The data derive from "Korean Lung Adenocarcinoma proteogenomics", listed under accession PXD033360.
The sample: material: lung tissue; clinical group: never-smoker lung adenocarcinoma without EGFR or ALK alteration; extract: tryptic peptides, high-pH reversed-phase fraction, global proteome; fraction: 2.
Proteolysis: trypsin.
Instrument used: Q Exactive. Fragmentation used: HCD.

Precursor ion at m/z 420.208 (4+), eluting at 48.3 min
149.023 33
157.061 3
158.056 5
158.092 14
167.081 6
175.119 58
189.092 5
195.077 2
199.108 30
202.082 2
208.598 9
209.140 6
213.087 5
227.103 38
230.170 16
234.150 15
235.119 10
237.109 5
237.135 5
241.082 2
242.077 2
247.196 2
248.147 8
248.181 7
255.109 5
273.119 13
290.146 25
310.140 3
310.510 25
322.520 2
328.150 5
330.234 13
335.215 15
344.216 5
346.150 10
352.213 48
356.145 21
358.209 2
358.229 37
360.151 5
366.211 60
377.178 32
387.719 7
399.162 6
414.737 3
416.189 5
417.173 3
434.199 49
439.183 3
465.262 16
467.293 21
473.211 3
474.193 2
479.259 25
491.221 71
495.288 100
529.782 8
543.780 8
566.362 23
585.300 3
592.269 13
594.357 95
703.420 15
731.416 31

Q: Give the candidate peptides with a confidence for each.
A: (+229.16)-QHVHPEETGGSDR
Estimated probability: 99%
Other candidates: nothing close

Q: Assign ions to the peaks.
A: 158.092 [y1-NH3], 175.119 [y1], 189.092 [y3 2+], 199.108 [int PE-CO], 202.082 [int GGS], 208.598 [y4-H2O 2+], 209.140 [int HV-CO], 227.103 [int PE], 230.170 [cleaved tag], 235.119 [int HP], 237.109 [y5-H2O 2+], 237.135 [int HV], 248.147 [b2 2+], 273.119 [y2-NH3], 290.146 [y2], 330.234 [a1], 356.145 [int PEE], 358.229 [b1], 360.151 [y3-NH3], 366.211 [b4 2+], 377.178 [y3], 414.737 [b5 2+], 416.189 [y4-H2O], 417.173 [y4-NH3], 434.199 [y4], 467.293 [a2], 473.211 [y5-H2O], 474.193 [y5-NH3], 479.259 [b6 2+], 491.221 [y5], 495.288 [b2], 543.780 [b7 2+], 566.362 [a3], 585.300 [b8-H2O 2+], 592.269 [y6], 594.357 [b3], 703.420 [a4], 731.416 [b4]

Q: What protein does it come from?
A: Ribonuclease 4 (RNASE4, P34096), residues 39 to 51.